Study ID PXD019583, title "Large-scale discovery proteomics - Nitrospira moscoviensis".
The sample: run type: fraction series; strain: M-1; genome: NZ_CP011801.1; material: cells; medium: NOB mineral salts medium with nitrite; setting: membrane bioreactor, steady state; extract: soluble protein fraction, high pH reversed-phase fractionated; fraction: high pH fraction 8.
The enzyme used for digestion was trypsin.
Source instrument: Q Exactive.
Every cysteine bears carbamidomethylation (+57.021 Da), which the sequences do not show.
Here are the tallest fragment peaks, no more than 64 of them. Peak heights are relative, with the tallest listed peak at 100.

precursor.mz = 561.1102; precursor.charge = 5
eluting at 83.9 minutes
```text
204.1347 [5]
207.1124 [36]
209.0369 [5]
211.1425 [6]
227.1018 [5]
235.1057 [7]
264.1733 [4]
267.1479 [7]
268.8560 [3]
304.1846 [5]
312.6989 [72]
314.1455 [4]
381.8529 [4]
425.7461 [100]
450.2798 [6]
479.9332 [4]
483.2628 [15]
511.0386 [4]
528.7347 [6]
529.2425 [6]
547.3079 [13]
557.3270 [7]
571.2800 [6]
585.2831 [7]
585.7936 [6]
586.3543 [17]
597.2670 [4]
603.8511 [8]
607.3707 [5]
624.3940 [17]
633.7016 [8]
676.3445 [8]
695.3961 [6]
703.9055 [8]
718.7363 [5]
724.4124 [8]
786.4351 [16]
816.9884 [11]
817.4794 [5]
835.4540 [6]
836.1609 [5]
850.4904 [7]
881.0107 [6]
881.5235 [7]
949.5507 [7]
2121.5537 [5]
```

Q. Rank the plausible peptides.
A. LPSFGEATTHQLISLLKDPEPPVRR (prob. 99%)

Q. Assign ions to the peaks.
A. 425.7461 y_7^2+ | 312.6989 y_5^2+ | 207.1124 SF-CO internal | 624.3940 y_5 | 786.4351 y_21^3+ | 483.2628 y_8^2+ | 547.3079 y_9^2+ | 816.9884 y_14^2+ | 603.8511 y_10^2+ | 703.9055 y_12^2+ | 724.4124 y_19^3+ | 949.5507 y_16^2+ | 585.2831 b_11^2+ | 850.4904 y_7 | 235.1057 SF internal | 881.0107 y_15^2+ | 211.1425 b_2 | 695.3961 y_12-NH3^2+ | 835.4540 y_22^3+ | 450.2798 PPVR internal | 607.3707 y_5-NH3 | 304.1846 y_5-NH3^2+ | 227.1018 PE internal | 264.1733 y_4^2+